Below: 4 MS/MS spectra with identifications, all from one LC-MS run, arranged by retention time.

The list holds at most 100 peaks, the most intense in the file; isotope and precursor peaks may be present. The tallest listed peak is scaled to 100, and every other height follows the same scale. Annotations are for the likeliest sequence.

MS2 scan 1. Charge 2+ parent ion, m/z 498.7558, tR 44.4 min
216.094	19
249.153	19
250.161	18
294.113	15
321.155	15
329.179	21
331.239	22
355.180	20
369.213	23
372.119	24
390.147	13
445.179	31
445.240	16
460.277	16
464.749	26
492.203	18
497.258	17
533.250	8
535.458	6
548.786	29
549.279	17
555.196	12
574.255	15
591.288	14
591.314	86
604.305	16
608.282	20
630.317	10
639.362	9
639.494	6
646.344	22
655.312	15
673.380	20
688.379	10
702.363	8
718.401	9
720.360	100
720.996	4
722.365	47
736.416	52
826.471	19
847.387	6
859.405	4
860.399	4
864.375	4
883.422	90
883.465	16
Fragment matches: [(331.239, "y(3)"), (460.277, "y(4)"), (591.314, "y(5)"), (720.360, "y(6)"), (883.422, "y(7)")]
Candidate peptides: {"LYEMELAK": "confident"}
Share of listed intensity explained: 31%
Bonds covered: 5 of 7
Order not fixed by the main ion series: L6-K8

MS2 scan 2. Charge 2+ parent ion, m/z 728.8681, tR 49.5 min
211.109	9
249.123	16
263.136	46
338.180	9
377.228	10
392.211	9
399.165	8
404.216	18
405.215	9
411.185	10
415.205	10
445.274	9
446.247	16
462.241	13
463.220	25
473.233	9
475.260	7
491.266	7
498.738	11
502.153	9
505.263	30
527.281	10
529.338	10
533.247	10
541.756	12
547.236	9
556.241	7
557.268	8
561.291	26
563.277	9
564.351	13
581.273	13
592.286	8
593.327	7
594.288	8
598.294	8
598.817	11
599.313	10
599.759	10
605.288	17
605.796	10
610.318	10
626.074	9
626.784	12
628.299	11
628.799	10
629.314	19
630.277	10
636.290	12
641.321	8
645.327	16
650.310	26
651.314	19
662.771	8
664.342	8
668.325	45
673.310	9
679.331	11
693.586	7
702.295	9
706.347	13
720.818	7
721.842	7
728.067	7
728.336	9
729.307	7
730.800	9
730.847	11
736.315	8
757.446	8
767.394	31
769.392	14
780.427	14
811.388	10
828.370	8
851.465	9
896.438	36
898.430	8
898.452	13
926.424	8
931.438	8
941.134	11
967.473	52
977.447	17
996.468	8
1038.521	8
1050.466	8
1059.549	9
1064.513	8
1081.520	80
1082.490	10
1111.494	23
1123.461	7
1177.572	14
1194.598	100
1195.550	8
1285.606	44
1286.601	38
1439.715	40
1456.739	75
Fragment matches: [(404.216, "y(4)"), (505.263, "y(5)"), (668.325, "y(6)"), (767.394, "y(7)"), (896.438, "y(8)"), (967.473, "y(9)"), (1081.520, "y(10)"), (1194.598, "y(11)"), (679.331, "y(12)^2"), (263.136, "b(2)"), (650.310, "y(6)-H2O"), (1177.572, "y(11)-NH3"), (1456.739, "precursor"), (463.220, "internal AEVY"), (405.215, "y(4) 13C"), (651.314, "y(6)-H2O 13C")]
Candidate peptides: {"VYLNAEVYTGEAK": "confident"}
Share of listed intensity explained: 39%
Bonds covered: 9 of 12
Order not fixed by the main ion series: G10-K13

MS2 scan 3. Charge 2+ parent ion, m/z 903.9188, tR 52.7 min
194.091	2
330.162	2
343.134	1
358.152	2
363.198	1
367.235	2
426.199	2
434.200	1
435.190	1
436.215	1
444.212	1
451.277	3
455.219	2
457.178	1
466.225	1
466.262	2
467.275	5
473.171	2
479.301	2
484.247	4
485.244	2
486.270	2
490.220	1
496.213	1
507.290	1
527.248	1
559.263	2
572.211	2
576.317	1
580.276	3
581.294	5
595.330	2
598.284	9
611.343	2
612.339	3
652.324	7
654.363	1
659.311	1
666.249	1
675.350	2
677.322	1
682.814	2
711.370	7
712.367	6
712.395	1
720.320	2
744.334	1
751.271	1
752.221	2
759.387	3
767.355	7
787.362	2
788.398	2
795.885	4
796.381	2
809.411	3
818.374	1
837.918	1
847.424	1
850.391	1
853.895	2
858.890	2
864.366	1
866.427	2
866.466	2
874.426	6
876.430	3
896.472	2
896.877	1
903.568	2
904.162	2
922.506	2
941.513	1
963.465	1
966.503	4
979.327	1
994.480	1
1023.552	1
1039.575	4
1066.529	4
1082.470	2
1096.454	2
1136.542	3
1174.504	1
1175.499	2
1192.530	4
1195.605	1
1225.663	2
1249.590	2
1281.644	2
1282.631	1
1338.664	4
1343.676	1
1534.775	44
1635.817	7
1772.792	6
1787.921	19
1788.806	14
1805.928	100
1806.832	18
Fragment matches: [(484.247, "y(4)"), (598.284, "y(5)"), (711.370, "y(6)"), (874.426, "y(7)"), (1249.590, "y(10)"), (795.885, "y(13)^2"), (330.162, "b(3)"), (444.212, "b(4)"), (1096.454, "b(9)"), (466.225, "y(4)-H2O"), (580.276, "y(5)-H2O"), (559.263, "y(9)-H2O^2"), (787.362, "y(13)-NH3^2"), (426.199, "b(4)-H2O"), (1192.530, "b(10)-NH3"), (1806.832, "precursor"), (712.367, "y(6) 13C"), (796.381, "y(13)^2 13C")]
Candidate peptides: {"TDLNNNNFYLNSSYK": "probable"}
Share of listed intensity explained: 18%
Bonds covered: 8 of 14
Order not fixed by the main ion series: T1-D2, N6-F8, S12-K15

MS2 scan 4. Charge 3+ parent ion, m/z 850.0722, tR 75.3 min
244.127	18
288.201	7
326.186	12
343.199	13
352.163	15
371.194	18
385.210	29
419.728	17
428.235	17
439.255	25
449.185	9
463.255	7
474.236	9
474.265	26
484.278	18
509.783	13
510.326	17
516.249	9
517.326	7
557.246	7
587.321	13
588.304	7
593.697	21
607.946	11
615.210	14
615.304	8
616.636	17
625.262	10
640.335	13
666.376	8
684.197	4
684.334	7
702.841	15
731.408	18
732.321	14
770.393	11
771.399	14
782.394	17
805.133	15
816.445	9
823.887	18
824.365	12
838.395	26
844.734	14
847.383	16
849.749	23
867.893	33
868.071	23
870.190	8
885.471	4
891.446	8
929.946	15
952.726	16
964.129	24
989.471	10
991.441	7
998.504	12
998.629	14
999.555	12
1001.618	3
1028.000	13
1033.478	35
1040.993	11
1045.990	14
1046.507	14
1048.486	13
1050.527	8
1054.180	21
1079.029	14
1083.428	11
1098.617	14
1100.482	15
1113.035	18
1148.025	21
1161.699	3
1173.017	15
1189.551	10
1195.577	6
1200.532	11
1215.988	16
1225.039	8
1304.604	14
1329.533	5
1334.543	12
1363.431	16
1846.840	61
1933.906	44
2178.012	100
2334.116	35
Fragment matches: [(288.201, "y(2)"), (474.265, "y(4)"), (588.304, "y(5)"), (419.728, "y(7)^2"), (463.255, "y(8)^2"), (823.887, "y(14)^2"), (1846.840, "y(16)"), (1933.906, "y(17)"), (2178.012, "y(19)"), (2334.116, "y(21)"), (371.194, "b(4)"), (484.278, "b(5)"), (684.334, "b(7)-H2O"), (998.504, "b(10)-H2O"), (244.127, "a(3)"), (343.199, "a(4)"), (385.210, "internal DGVL")]
Candidate peptides: {"VDGVLMSLSNETDDFSHINDAIR": "confident"}
Share of listed intensity explained: 31%
Bonds covered: 11 of 22
Order not fixed by the main ion series: V1-D2, G3-V4, L8-S9, N10-F15, H17-I18, D20-A21, I22-R23

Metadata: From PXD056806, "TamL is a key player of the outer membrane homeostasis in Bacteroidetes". Species sampled: Flavobacterium johnsoniae. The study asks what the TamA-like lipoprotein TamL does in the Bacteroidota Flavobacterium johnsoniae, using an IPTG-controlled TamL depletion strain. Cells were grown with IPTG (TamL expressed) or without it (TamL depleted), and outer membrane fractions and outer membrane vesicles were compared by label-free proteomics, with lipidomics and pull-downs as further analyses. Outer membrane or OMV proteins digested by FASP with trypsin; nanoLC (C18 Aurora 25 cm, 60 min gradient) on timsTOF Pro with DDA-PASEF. Recorded for this sample: medium: CYE medium. The proteins underwent trypsin digestion. Measurements were performed with timsTOF Pro as the instrument.